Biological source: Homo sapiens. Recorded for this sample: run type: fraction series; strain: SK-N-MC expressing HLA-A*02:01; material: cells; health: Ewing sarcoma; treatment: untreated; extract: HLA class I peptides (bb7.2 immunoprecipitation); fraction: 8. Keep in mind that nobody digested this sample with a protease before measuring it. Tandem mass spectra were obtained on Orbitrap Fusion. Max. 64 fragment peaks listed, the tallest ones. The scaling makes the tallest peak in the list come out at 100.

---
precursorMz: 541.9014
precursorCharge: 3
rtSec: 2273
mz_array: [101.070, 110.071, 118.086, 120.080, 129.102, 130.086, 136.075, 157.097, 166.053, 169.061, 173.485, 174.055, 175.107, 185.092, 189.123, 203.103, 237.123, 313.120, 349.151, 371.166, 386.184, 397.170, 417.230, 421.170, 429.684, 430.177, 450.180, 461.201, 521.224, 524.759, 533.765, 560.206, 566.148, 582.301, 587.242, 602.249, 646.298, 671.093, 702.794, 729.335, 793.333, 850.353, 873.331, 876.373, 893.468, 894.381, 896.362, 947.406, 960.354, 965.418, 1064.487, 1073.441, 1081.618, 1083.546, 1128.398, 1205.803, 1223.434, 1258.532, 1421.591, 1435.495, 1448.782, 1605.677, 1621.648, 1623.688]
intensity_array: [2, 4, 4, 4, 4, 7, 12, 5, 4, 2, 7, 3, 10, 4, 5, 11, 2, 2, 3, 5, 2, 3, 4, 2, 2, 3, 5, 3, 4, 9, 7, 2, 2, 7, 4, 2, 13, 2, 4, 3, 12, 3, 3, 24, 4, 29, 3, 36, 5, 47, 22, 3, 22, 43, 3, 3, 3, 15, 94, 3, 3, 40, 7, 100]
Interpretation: TTYGQLSNGDHHFM(ox) (confidence 99%)
Modifications: oxidation on M14 | Elemental formula: C69H98N20O24S | Theoretical neutral mass: 1622.6784 Da | Error: +2.5 ppm | Source protein: YTH domain-containing family protein 1 (YTHDF1, Q9BYJ9) | Location: 87-100 | Species: Homo sapiens | Order not fixed by the main ion series: G4-Q5, N8-D10
Ions assigned:
imm Q 101.070
imm H 110.071
imm F 120.080
imm Y 136.075
y(1) 166.053
a(2) 175.107
b(2)-H2O 185.092
b(2) 203.103
y(2) 313.120
internal YGQ 349.151
y(3)-CH4SO 386.184
y(3) 450.180
y(4) 587.242
y(12)-NH3(2+) 702.794
y(7) 873.331
y(8)-CH4SO 896.362
y(8) 960.354
y(9) 1073.441
y(11) 1258.532
y(12) 1421.591
precursor 1623.688